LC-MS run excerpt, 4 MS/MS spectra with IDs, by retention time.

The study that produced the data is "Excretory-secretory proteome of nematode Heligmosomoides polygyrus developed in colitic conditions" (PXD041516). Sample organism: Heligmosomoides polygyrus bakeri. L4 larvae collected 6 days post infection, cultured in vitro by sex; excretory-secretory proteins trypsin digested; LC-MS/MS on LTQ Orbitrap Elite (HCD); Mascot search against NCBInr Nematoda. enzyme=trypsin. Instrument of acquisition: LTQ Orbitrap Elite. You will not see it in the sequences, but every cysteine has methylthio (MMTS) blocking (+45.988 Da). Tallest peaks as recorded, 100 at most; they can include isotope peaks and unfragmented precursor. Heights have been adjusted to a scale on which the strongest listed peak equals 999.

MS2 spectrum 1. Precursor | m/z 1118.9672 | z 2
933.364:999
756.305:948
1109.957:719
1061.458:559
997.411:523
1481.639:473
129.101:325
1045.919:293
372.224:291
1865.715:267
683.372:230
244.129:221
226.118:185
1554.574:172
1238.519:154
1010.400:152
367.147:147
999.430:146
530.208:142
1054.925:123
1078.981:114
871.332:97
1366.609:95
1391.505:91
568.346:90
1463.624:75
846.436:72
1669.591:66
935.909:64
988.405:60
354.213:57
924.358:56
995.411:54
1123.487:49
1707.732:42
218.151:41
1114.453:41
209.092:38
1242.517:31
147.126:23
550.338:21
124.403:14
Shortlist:
1. DKKPVDYCQDKDPEYCAK	0.99
Fragment assignments: 129.10: y1-H2O | 218.15: y2 | 226.12: b2-H2O | 244.13: b2 | 354.21: b3-H2O | 367.15: y3 | 372.22: b3 | 530.21: y4 | 550.34: b5-H2O | 568.35: b5 | 683.37: b6 | 756.31: y6 | 846.44: b7 | 871.33: y7 | 924.36: y15-H2O++ | 933.36: y15++ | 935.91: b15++ | 988.41: y16-H2O++ | 997.41: y16++ | 999.43: y8 | 1010.40: b16++ | 1045.92: b17++ | 1061.46: y17++ | 1109.96: p-H2O++ | 1114.45: y9 | 1123.49: b9 | 1238.52: b10 | 1242.52: y10 | 1366.61: b11 | 1391.51: y11 | 1463.62: b12-H2O | 1481.64: b12 | 1554.57: y12 | 1669.59: y13 | 1707.73: b14 | 1865.72: y15

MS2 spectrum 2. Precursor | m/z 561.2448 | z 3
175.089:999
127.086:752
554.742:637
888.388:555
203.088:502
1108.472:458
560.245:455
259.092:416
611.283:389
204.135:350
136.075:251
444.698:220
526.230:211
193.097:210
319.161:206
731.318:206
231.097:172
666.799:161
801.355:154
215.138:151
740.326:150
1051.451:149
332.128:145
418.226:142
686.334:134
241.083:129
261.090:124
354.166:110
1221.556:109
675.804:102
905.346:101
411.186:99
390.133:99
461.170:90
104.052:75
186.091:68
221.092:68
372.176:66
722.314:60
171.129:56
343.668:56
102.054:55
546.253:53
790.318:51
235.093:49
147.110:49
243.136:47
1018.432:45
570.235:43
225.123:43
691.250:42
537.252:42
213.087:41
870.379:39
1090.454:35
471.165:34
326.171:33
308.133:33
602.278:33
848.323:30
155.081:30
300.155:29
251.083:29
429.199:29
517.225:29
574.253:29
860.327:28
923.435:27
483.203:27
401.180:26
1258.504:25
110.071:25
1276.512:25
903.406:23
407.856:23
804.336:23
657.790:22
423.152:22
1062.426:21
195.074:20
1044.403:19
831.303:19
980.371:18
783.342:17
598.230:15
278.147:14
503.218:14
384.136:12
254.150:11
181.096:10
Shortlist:
1. AMEELGYSDMHVDGK	0.99
Fragment assignments: 102.05: imm(E) | 104.05: imm(M) | 110.07: imm(H) | 136.08: imm(Y) | 175.09: a2 | 193.10: int. GY-CO | 204.14: y2 | 215.14: int. EL-CO | 221.09: int. GY | 225.12: int. EL-H2O | 231.10: int. EE-CO | 241.08: int. EE-H2O | 243.14: int. EL | 259.09: int. EE | 261.09: int. ME | 278.15: y5++ | 300.16: int. ELG | 319.16: y3 | 332.13: b3 | 343.67: y6++ | 354.17: int. EEL-H2O | 372.18: int. EEL | 384.14: int. DMH | 390.13: int. MEE | 401.18: y7++ | 418.23: y4 | 423.15: int. GYSD | 429.20: int. EELG | 444.70: y8++ | 461.17: b4 | 471.17: int. SDMH | 483.20: int. DMHV | 503.22: int. MEEL | 517.23: y9-H2O++ | 526.23: y9++ | 554.74: y10++ | 574.25: b5 | 602.28: y11-H2O++ | 611.28: y11++ | 666.80: y12-H2O++ | 675.80: y12++ | 686.33: y6 | 731.32: y13-H2O++ | 740.33: y13++ | 783.34: y7-H2O | 801.36: y7 | 870.38: y8-H2O | 888.39: y8 | 1051.45: y9 | 1090.45: y10-H2O | 1108.47: y10 | 1221.56: y11

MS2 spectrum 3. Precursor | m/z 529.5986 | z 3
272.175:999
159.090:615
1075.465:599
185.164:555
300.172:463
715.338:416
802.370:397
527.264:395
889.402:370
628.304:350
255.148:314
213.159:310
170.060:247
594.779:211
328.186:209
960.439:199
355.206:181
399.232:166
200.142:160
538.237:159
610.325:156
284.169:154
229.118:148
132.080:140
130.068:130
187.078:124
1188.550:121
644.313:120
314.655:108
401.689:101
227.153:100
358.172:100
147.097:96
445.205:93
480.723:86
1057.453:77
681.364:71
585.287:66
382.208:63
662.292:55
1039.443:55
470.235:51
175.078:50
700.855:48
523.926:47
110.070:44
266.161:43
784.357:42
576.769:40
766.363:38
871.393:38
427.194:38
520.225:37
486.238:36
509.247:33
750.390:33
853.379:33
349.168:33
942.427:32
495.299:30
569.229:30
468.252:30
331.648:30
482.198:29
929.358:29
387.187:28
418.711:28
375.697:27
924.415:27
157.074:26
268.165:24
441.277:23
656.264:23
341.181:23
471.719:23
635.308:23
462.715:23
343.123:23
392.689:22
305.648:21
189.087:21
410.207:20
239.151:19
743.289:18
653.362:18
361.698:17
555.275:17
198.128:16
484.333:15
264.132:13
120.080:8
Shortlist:
1. WLVIDASSSTGDAHK	0.99
Fragment assignments: 110.07: imm(H) | 159.09: imm(W) | 185.16: int. LV-CO | 189.09: int. ST | 213.16: int. LV | 229.12: int. ID | 264.13: y5++ | 266.16: y2-H2O | 272.18: a2 | 284.17: y2 | 300.17: b2 | 305.65: y6-H2O++ | 314.66: y6++ | 328.19: int. VID | 349.17: y7-H2O++ | 355.21: y3 | 358.17: y7++ | 387.19: int. IDAS | 401.69: y8++ | 445.21: y9++ | 470.24: y4 | 471.72: y10-H2O++ | 480.72: y10++ | 509.25: y5-H2O | 523.93: p-NH3+++ | 538.24: y11++ | 594.78: y12++ | 628.30: y6 | 635.31: y13-H2O++ | 644.31: y13++ | 700.86: y14++ | 715.34: y7 | 784.36: y8-H2O | 802.37: y8 | 871.39: y9-H2O | 889.40: y9 | 942.43: y10-H2O | 960.44: y10 | 1057.45: y11-H2O | 1075.47: y11 | 1188.55: y12

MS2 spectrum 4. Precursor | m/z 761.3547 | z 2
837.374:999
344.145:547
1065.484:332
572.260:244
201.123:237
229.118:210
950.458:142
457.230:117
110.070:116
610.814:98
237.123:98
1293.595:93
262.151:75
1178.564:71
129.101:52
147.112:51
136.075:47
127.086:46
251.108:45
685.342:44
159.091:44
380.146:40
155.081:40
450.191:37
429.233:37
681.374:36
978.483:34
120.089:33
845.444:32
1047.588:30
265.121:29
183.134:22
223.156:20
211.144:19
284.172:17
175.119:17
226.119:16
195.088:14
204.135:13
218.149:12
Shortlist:
1. DLDIDIPESFDSR	0.99
Fragment assignments: 175.12: y1 | 201.12: a2 | 211.14: int. IP | 229.12: b2 | 262.15: y2 | 344.15: b3 | 429.23: a4 | 457.23: b4 | 572.26: b5 | 685.34: b6 | 837.37: y7 | 950.46: y8 | 1065.48: y9 | 1178.56: y10 | 1293.60: y11